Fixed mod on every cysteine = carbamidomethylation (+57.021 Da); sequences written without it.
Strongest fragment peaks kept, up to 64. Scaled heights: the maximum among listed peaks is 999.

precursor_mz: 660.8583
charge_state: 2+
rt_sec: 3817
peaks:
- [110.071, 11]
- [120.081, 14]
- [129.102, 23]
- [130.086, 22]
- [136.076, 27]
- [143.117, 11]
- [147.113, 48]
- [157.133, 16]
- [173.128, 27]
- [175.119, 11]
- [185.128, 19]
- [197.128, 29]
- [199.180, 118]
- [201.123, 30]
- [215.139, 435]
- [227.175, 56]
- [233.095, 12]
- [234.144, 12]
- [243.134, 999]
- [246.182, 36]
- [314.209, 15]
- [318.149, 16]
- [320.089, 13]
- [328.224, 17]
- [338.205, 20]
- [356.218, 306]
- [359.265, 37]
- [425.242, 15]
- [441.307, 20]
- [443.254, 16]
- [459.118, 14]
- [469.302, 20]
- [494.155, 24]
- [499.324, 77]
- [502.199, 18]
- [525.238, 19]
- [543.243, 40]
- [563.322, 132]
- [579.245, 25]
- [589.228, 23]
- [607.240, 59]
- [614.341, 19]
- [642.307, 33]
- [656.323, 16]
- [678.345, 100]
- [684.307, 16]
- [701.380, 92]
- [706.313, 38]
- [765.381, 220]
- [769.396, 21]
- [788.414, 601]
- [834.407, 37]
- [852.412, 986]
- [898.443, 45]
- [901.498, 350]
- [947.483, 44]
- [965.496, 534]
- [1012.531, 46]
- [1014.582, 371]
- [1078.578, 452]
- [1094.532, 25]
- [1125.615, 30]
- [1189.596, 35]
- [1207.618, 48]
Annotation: {"129.102": "y(1)-H2O+", "130.086": "y(1)-NH3+", "147.113": "y(1)+", "173.128": "internal-LS-CO", "199.180": "internal-LL-CO", "201.123": "internal-LS", "215.139": "a(2)+", "227.175": "internal-LL", "243.134": "b(2)+", "246.182": "y(2)+", "314.209": "internal-LLS", "318.149": "internal-GM[+15.9949]L", "320.089": "internal-DGM[+15.9949]", "328.224": "a(3)+", "338.205": "b(3)-H2O+", "356.218": "b(3)+", "359.265": "y(3)+", "441.307": "a(4)+", "469.302": "b(4)+", "499.324": "y(5)-CH4SO+", "563.322": "y(5)+", "678.345": "y(6)+", "701.380": "y(7)-CH4SO+", "765.381": "y(7)+", "788.414": "y(8)-CH4SO+", "834.407": "y(8)-H2O+", "852.412": "y(8)+", "901.498": "y(9)-CH4SO+", "947.483": "y(9)-H2O+", "965.496": "y(9)+", "1014.582": "y(10)-CH4SO+", "1078.578": "y(10)+", "1207.618": "y(11)+"}
Peptide: LELLSSDGM[+15.9949]LVK, probability 0.99
Formula: C57H101N13O20S | Calculated mass: 1319.7007 Da | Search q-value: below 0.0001 | Order taken from the database: G8-M9

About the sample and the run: The origin of the sample is Staphylococcus aureus. Protein cleavage by trypsin. Spectra from Orbitrap Fusion Lumos.